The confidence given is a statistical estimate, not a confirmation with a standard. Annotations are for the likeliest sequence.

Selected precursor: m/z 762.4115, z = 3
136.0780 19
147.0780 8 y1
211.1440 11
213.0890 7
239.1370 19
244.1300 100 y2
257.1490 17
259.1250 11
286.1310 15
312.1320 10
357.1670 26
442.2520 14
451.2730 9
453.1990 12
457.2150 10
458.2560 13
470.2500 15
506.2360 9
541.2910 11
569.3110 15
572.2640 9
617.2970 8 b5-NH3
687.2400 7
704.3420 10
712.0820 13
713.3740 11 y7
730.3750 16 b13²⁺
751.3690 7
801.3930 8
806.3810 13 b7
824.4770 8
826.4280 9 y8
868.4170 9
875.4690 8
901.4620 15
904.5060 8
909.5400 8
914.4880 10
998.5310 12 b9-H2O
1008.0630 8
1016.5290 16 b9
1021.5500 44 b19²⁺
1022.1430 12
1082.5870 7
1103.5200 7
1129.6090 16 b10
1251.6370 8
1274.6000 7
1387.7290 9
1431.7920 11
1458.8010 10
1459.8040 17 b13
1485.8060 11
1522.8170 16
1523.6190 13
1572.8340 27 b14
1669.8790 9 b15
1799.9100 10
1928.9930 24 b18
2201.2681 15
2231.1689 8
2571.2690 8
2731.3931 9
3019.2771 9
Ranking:
#1 SKMRMATPLLMQALPMGALPQ	0.90
Chemical formula: C99H173N27O26S4 | Precursor error: +8.7 ppm | Backbone bonds with an ion: 9 of 20 | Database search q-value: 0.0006 | Species: Homo sapiens

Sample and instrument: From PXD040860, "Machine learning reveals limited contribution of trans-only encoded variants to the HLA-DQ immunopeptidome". Organism of origin: Homo sapiens. Sample conditions: run type: fraction series; strain: IHW09023; material: HLA-homozygous B lymphoblastoid cells; medium: RPMI with 15% fetal bovine serum and sodium pyruvate; extract: HLA-DQ-bound peptides (SPVL3 antibody affinity eluate); fraction: RP-HPLC fraction 26. No digest: the peptides were measured without adding a protease. The spectra were recorded on TripleTOF 5600.